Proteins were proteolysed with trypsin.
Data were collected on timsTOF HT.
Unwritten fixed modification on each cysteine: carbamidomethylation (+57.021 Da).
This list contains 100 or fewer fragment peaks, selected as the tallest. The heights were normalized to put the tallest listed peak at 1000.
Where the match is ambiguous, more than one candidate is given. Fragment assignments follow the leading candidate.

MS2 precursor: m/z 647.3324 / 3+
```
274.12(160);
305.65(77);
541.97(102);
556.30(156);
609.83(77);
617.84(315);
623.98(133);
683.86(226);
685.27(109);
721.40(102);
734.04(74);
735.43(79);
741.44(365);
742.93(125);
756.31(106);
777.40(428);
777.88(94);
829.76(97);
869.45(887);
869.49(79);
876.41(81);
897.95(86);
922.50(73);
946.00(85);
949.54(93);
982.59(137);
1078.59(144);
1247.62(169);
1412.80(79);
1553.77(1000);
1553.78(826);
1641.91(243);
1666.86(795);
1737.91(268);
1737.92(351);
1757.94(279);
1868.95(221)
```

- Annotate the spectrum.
  741.44  y6
869.49  y7
982.59  y8
617.84  y10^2
1553.77  y13
777.40  y13^2
1666.86  y14
556.30  y14^3
1737.91  y15
869.45  y15^2
1868.95  y16
274.12  b3

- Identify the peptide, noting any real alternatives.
  AMALGMMHDLQPRPPFK
Assignment confidence: 0.99
Other possibilities: none